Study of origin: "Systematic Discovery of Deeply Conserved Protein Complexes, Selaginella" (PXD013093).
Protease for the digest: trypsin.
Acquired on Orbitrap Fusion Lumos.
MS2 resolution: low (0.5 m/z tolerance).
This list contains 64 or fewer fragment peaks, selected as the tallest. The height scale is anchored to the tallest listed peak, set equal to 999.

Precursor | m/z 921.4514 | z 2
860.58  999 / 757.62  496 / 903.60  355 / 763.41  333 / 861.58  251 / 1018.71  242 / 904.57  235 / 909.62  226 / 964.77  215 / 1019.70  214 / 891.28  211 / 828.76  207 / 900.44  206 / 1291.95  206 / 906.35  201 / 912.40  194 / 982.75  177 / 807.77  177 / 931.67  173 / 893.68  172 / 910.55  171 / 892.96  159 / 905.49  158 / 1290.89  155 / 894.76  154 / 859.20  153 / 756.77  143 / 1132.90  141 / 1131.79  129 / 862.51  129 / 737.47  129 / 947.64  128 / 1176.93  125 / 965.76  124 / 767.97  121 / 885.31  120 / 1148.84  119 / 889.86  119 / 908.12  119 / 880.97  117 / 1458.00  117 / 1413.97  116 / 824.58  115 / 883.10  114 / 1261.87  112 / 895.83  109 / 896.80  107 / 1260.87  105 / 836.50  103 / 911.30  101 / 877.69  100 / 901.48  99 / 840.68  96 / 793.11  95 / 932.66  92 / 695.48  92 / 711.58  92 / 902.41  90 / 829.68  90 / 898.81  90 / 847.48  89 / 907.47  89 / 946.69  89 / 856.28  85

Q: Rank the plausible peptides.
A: SVAAGPVELSAPGSVDDDR
Estimated confidence: confident, 99%

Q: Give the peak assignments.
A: 711.58 = b(8), 757.62 = y(15)++, 763.41 = y(7), 824.58 = b(9), 828.76 = y(17)++, 860.58 = y(8), 861.58 = y(8) isotope, 893.68 = b(10)-H2O, 931.67 = y(9), 932.66 = y(9) isotope, 964.77 = b(11)-H2O, 965.76 = b(11)-H2O isotope, 982.75 = b(11), 1018.71 = y(10), 1131.79 = y(11), 1260.87 = y(12)

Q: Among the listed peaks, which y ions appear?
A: y7, y8, y9, y10, y11, y12, y15 and y17.

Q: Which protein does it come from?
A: DUF3700 domain-containing protein (SELMODRAFT_227818, D8RBQ6), residues 8 to 26 (not unique: other genes encoding it, 1).

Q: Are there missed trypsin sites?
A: There are none.

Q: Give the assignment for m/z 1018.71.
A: It is y(10) at m/z 1018.71: the last 10 residues (SAPGSVDDDR), charge 1+.